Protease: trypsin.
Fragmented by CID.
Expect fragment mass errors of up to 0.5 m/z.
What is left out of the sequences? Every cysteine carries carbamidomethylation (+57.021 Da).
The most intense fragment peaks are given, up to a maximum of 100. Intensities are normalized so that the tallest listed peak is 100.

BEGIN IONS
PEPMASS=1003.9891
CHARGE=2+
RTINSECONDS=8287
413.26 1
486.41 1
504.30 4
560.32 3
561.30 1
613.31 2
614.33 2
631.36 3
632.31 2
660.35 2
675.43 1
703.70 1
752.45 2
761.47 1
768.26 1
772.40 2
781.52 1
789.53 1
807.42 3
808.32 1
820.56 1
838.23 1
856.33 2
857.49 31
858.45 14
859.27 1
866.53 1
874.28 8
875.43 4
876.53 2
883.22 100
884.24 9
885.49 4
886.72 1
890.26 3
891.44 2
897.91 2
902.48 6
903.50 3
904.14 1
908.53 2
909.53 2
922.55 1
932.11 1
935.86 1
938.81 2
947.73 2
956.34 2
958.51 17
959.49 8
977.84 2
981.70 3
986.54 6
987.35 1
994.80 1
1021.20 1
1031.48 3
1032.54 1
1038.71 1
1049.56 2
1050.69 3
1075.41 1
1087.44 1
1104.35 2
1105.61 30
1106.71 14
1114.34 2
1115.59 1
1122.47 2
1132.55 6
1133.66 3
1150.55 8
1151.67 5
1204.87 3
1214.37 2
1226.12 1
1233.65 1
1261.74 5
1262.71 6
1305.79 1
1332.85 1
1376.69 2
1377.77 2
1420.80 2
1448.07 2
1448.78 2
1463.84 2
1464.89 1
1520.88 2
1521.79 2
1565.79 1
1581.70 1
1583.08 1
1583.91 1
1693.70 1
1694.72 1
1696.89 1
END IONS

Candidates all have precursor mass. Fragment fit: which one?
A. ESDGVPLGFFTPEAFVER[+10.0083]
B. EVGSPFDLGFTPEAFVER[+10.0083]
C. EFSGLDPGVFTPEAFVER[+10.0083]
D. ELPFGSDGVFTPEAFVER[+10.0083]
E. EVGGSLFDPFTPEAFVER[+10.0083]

D fits best.

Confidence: 99%
Fragment ions: 560.32: y4, 561.30: y4 13C, 857.49: y7, 858.45: y7 13C, 883.22: y16^2+, 885.49: b9-NH3, 902.48: b9, 903.50: b9 13C, 958.51: y8, 959.49: y8 13C, 1031.48: b10-H2O, 1032.54: b10-H2O 13C, 1049.56: b10, 1105.61: y9, 1106.71: y9 13C, 1132.55: b11-H2O, 1133.66: b11-H2O 13C, 1150.55: b11, 1151.67: b11 13C, 1261.74: y11